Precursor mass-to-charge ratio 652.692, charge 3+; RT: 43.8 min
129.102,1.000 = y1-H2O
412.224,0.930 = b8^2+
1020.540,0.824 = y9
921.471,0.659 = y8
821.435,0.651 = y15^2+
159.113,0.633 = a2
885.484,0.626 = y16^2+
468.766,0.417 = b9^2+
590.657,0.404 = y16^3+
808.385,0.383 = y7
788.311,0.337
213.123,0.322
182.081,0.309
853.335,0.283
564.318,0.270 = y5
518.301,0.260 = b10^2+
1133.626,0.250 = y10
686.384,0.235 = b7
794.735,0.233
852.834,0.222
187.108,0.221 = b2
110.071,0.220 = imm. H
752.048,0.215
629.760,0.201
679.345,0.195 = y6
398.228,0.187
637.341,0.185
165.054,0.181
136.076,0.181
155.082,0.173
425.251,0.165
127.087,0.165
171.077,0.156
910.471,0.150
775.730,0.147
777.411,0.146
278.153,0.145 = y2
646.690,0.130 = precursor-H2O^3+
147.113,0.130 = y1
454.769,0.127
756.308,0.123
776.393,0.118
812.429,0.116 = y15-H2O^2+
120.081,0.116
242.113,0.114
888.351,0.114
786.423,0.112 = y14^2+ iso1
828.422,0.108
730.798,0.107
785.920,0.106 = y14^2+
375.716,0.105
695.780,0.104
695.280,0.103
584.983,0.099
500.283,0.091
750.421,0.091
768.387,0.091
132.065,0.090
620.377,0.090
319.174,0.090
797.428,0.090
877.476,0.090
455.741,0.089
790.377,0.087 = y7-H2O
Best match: SVKAQTAHIVLEDGTKMK (confidence 99%)
Elemental formula: C84H146N24O27S
Share of listed intensity explained: 60%
Taxon: Homo sapiens
Neutral mass: 1955.054 Da
Order not shown by the fragments: S1-V2, Q5-A7, G14-K16

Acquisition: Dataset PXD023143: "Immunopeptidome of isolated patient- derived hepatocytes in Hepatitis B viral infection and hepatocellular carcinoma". This sample is of Homo sapiens origin. Recorded for this sample: extract: HLA-I bound peptides (immunoprecipitation). These are peptides measured without any protease digest. MS instrument: Orbitrap Fusion Lumos | fragmentation: HCD.